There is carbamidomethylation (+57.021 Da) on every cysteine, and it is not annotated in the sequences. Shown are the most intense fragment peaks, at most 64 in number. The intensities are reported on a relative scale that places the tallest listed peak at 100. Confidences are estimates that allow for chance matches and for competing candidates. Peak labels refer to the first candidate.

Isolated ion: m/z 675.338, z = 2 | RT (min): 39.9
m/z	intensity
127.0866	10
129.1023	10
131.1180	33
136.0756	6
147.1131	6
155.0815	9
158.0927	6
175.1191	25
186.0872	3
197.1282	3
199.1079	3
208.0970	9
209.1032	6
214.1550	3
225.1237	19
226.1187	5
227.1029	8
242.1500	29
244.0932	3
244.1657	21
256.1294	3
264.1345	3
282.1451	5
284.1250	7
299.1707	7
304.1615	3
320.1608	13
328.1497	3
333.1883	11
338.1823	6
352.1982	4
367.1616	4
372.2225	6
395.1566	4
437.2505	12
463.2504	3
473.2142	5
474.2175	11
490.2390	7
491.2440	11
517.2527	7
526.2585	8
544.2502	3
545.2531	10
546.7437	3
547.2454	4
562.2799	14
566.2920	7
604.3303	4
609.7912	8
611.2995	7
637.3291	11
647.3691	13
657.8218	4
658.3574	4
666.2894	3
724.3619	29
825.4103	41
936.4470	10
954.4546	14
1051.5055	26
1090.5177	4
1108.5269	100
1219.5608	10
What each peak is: y10+ 1108.5269 | y7+ 825.4103 | b2+ 242.1500 | y6+ 724.3619 | y9+ 1051.5055 | y1+ 175.1191 | b2-NH3+ 225.1237 | y8+ 954.4546 | y3+ 437.2505 | y5+ 637.3291 | y11-NH3+ 1219.5608 | int(GP-CO) 127.0866 | y8-H2O+ 936.4470 | int(GP) 155.0815 | y11-H2O++ 609.7912 | y9++ 526.2585 | int(PQ[Deamidated]) 227.1029 | b3+ 299.1707 | y4+ 566.2920 | int(GPQ[Deamidated]) 284.1250 | y9-H2O++ 517.2527 | imm(Y) 136.0756 | y1-NH3+ 158.0927 | y2+ 338.1823 | b3-NH3+ 282.1451 | y10-H2O+ 1090.5177 | int(PQ[Deamidated]T) 328.1497 | int(QG) 186.0872 | int(PQ[Deamidated]-CO) 199.1079 | a2+ 214.1550
Proposed sequence: LQGPQ[Deamidated]TSAEVYR
Probability: 0.99
Could also be: none
Formula: C58H92N16O21
Explained intensity: 63%
Backbone bonds with an ion: 10 of 11

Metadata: The sample material stems from Homo sapiens. The sample: clinical group: histologically normal; time: fetal; material: heart; extract: basic reversed-phase peptide fractionation; method: basic reversed-phase fractionation, LTQ Orbitrap Elite; fraction: 07. Digestion protease: trypsin. The experiment used HCD for fragmentation.